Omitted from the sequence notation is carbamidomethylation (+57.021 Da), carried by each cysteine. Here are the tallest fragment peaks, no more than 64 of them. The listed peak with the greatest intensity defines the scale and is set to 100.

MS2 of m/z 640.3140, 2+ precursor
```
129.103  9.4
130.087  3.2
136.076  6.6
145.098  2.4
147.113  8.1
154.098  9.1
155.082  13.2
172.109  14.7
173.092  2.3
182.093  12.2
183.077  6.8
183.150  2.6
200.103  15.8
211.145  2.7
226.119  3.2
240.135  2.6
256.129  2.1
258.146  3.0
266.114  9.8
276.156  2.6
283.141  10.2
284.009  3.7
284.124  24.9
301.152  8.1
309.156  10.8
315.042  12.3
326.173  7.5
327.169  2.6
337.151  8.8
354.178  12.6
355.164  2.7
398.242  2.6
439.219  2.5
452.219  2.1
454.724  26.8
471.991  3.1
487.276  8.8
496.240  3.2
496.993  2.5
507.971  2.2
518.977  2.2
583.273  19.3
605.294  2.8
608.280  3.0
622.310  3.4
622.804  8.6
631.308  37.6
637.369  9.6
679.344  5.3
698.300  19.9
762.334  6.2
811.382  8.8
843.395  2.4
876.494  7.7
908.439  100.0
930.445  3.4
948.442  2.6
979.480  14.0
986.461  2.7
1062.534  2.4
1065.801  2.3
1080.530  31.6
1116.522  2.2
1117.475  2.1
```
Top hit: QATAPLDSGYEK (0.99)
Elemental formula: C55H86N14O21 | Precursor mass error: +3.3 ppm | Matched intensity: 75% | Cleavages seen: 10 of 11 | From protein: Interleukin-27 receptor subunit alpha (IL27RA, Q6UWB1) | Position in protein: 604-615 | Species: Homo sapiens
Peak identities:
```
129.103  9.4 = y1-H2O
130.087  3.2 = y1-NH3
136.076  6.6 = imm. Y
145.098  2.4 = int. AT-CO
147.113  8.1 = y1
154.098  9.1 = unknown
155.082  13.2 = int. AT-H2O
172.109  14.7 = a2
173.092  2.3 = int. AT
182.093  12.2 = b2-H2O
183.077  6.8 = b2-NH3
183.150  2.6 = int. PL-CO
200.103  15.8 = b2
211.145  2.7 = int. PL
226.119  3.2 = unknown
240.135  2.6 = unknown
256.129  2.1 = unknown
258.146  3.0 = y2-H2O
266.114  9.8 = unknown
276.156  2.6 = y2
283.141  10.2 = b3-H2O
284.009  3.7 = unknown
284.124  24.9 = b3-NH3
301.152  8.1 = b3
309.156  10.8 = unknown
315.042  12.3 = unknown
326.173  7.5 = int. PLD
327.169  2.6 = unknown
337.151  8.8 = unknown
354.178  12.6 = b4-H2O
355.164  2.7 = b4-NH3
398.242  2.6 = unknown
439.219  2.5 = y3
452.219  2.1 = b5-NH3
454.724  26.8 = y8^2
471.991  3.1 = unknown
487.276  8.8 = unknown
496.240  3.2 = y4
496.993  2.5 = unknown
507.971  2.2 = unknown
518.977  2.2 = unknown
583.273  19.3 = y5
605.294  2.8 = unknown
608.280  3.0 = unknown
622.310  3.4 = unknown
622.804  8.6 = unknown
631.308  37.6 = precursor-H2O^2
637.369  9.6 = unknown
679.344  5.3 = b7-H2O
698.300  19.9 = y6
762.334  6.2 = unknown
811.382  8.8 = y7
843.395  2.4 = unknown
876.494  7.7 = unknown
908.439  100.0 = y8
930.445  3.4 = unknown
948.442  2.6 = unknown
979.480  14.0 = y9
986.461  2.7 = b10-H2O
1062.534  2.4 = unknown
1065.801  2.3 = unknown
1080.530  31.6 = y10
1116.522  2.2 = unknown
1117.475  2.1 = unknown
```

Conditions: Biological source: Homo sapiens. Which fragmentation method? HCD.